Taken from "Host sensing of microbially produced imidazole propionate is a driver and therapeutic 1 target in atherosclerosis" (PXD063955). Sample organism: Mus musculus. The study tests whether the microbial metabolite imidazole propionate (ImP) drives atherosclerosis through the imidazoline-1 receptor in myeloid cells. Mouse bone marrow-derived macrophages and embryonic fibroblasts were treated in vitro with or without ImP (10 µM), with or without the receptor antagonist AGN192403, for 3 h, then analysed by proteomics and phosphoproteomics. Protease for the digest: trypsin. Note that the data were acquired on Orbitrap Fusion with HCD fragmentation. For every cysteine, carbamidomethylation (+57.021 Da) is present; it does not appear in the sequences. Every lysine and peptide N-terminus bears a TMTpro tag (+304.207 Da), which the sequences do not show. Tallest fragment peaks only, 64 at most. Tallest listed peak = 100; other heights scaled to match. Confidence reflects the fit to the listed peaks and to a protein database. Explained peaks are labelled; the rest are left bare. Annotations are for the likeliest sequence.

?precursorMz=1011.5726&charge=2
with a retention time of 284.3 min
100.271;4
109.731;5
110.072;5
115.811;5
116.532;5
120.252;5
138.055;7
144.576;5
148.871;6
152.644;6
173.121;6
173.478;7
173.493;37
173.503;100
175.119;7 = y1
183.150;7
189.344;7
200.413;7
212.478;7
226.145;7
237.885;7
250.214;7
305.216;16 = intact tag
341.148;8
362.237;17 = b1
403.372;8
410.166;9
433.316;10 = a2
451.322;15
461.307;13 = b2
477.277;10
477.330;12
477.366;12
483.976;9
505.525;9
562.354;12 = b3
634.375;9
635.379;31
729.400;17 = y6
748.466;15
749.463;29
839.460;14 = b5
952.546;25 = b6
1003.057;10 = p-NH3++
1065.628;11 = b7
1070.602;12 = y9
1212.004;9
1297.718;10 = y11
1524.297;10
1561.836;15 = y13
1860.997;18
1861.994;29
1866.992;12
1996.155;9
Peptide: GVTYNIIVEALQNQR
Match confidence: high, 99%
Elemental formula: C83[13C]7H149N23[15N]2O27; Calculated mass: 2021.1230 Da; Precursor error: +3.8 ppm; Explained intensity: 27%; Backbone bonds with an ion: 9 of 14; Source protein: Fibronectin (Fn1, P11276); Position in protein: 2255-2269; Precursor neutral mass: 2021.131 Da; Stretches of unproven order: V8-E9, A10-Q14